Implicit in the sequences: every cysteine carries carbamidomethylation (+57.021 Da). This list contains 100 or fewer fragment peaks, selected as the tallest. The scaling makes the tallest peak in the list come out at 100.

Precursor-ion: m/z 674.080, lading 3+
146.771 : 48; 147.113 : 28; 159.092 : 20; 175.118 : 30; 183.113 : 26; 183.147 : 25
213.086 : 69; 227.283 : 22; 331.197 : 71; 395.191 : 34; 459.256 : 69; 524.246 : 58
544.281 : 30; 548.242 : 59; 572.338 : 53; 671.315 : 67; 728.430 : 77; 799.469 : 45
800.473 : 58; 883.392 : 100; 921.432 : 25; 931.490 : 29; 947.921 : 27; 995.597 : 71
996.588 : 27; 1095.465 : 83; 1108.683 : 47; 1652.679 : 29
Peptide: LATLCILPLLLAGVLGAPSK
Probability correct: 90%
Other possibilities: -
Theoretical neutral mass: 2019.2166 Da | Share of listed intensity explained: 35% | Order not fixed by the main ion series: L1-L9, G13-V14, G16-A17, P18-S19
Marked peaks: 147.113: y1, 331.197: y3, 459.256: y5, 572.338: y6, 728.430: y8, 799.469: y9, 995.597: b9, 1108.683: b10

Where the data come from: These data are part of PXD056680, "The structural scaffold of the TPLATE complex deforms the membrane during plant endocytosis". Sample origin: Arabidopsis thaliana. Peptides were generated by digestion with trypsin.